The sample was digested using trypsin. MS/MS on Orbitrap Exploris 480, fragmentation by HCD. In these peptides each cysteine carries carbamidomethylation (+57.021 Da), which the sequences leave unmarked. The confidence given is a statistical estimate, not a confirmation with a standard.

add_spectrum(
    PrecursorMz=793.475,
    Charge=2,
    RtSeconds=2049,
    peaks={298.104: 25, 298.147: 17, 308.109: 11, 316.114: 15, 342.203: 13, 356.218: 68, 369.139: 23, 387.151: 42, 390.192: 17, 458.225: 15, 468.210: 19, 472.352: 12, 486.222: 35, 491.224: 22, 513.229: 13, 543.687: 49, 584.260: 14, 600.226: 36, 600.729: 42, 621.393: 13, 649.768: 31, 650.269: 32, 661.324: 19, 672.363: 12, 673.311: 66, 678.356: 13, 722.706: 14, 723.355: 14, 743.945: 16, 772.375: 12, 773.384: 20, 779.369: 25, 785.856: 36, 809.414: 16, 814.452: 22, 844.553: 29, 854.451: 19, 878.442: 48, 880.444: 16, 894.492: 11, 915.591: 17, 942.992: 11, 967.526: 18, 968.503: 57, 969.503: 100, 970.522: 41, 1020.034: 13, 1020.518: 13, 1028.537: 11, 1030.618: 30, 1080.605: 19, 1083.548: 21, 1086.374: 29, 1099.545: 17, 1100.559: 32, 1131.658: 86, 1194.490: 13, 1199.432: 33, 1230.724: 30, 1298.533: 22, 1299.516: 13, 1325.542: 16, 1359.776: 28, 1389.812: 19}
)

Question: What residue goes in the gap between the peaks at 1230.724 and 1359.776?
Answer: Observed 129.052, residue mass 129.043, matched to glutamate (E).

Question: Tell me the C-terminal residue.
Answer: Lysine (K)

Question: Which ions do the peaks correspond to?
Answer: y4+ = 472.352, y8+ = 844.553, y9+ +A = 915.591, y10+ +D = 1030.618, y11+ +T = 1131.658, y12+ +V = 1230.724, y13+ +E = 1359.776, b3+ +LLE = 356.218

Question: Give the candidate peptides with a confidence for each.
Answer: LLEVTDATTAVVLLK
How sure: very high

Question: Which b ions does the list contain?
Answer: b3.

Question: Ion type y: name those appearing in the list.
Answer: y4, y8, y9, y10, y11, y12 and y13.